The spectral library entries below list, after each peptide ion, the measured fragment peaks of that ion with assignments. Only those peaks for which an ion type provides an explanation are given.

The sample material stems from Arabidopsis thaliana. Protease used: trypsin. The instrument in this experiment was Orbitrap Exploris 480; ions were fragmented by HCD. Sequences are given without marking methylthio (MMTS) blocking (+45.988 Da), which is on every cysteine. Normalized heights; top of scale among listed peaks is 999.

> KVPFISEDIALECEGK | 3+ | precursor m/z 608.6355
[
120.081 (I=237) [imm(F)]
129.103 (I=939) [y1-H2O]
130.087 (I=103) [y1-NH3]
147.113 (I=160) [y1]
157.134 (I=306) [int IA-CO]
185.129 (I=271) [int IA]
186.124 (I=67) [y2-H2O]
187.108 (I=149) [y2-NH3]
189.088 (I=67) [int SE-CO]
199.072 (I=90) [int SE-H2O]
201.124 (I=262) [int IS]
204.135 (I=432) [y2]
210.161 (I=65) [b2-H2O]
215.140 (I=126) [int LE-CO]
217.083 (I=136) [int SE]
217.135 (I=191) [int PF-CO]
228.172 (I=121) [b2]
229.119 (I=74) [int DI]
243.135 (I=153) [int LE]
245.129 (I=422) [int PF]
279.048 (I=93) [int EC]
314.172 (I=83) [int ALE]
315.167 (I=170) [y3-H2O]
332.110 (I=252) [int SED]
333.178 (I=150) [y3]
336.069 (I=57) [int CEG]
358.214 (I=374) [int PFI]
362.655 (I=71) [y6 2+]
445.195 (I=96) [int ISED]
445.246 (I=70) [int PFIS]
472.292 (I=161) [b4]
482.176 (I=601) [y4]
557.382 (I=78) [a5]
574.288 (I=80) [int PFISE]
585.379 (I=206) [b5]
593.210 (I=195) [y5-H2O]
611.218 (I=720) [y5]
689.315 (I=584) [int PFISED]
724.302 (I=820) [y6]
795.340 (I=999) [y7]
801.456 (I=65) [b7]
898.473 (I=67) [b8-H2O]
908.423 (I=161) [y8]
916.481 (I=954) [b8]
1001.572 (I=55) [a9]
1023.449 (I=141) [y9]
1029.568 (I=211) [b9]
1100.599 (I=137) [b10]
]
Posterior probability: 0.99